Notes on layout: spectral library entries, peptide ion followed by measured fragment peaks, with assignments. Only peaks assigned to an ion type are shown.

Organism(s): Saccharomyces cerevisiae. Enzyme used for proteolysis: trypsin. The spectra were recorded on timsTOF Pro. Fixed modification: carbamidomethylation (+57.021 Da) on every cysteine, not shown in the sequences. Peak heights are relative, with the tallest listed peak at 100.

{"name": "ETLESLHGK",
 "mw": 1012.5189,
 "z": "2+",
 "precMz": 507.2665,
 "data": [[204.134, 5, "y2"], [323.181, 8, "y3-18"], [326.169, 9, "b3-18"], [335.673, 5, "y6^2"], [341.191, 19, "y3"], [344.179, 4, "b3"], [454.276, 16, "y4"], [467.222, 8, "internal ESLH"], [473.223, 4, "b4"], [541.305, 70, "y5"], [652.338, 29, "y6-18"], [670.349, 100, "y6"], [765.423, 6, "y7-18"], [783.433, 93, "y7"], [867.418, 8, "b8"], [884.484, 9, "y8"]]}
Match probability: 99%

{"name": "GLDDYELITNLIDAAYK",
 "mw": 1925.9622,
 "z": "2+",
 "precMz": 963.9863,
 "data": [[310.177, 5, "y2"], [381.216, 7, "y3"], [452.250, 16, "y4"], [523.170, 5, "internal DDYE"], [536.234, 18, "a5"], [546.221, 14, "b5-18"], [564.230, 6, "b5"], [567.276, 27, "y5"], [665.282, 6, "a6"], [675.259, 9, "b6-18"], [680.359, 9, "y6"], [693.271, 32, "b6"], [763.900, 8, "y13^2"], [806.358, 41, "b7"], [891.442, 11, "a8"], [907.485, 26, "y8"], [919.441, 26, "b8"], [1008.536, 39, "y9"], [1121.634, 5, "y10"], [1926.966, 100, "precursor"]]}
Match probability: 99%